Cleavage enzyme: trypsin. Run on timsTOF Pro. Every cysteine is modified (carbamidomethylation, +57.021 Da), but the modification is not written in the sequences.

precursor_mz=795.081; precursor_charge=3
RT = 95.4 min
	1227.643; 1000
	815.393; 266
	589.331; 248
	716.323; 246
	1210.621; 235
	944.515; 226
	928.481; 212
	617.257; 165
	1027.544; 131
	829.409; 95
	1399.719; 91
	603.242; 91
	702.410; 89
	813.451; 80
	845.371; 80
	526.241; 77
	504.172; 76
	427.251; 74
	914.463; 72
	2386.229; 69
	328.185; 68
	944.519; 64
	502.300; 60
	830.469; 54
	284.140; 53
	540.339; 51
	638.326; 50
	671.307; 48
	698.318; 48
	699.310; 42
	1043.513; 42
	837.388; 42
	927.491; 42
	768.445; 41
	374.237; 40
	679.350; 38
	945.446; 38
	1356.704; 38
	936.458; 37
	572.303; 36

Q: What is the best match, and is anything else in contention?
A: VIVDLCDLVEPWNQLSQVQK
Confidence: secure
Not ruled out: none

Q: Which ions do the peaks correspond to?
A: y(10) (1227.643); b(7) (815.393); y(5) (589.331); y(10)-17 (1210.621); y(8) (944.515); b(8) (928.481); b(9) (1027.544); y(6) (702.410); y(7)-17 (813.451); internal PWNQ (526.241); internal DLCD (504.172); b(4) (427.251); internal IVD (328.185); y(4) (502.300); y(7) (830.469); internal PW (284.140); b(5) (540.339); y(8)-17 (927.491); y(3) (374.237); y(11) (1356.704); y(5)-17 (572.303)

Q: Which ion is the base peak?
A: Peak at m/z 1227.643, assigned y(10): the last 10 residues (PWNQLSQVQK), charge 1+.

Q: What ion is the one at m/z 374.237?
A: m/z 374.237 is due to y(3), that is, the last 3 residues (VQK), charge 1+.

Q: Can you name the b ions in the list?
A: b4, b5, b7, b8 and b9.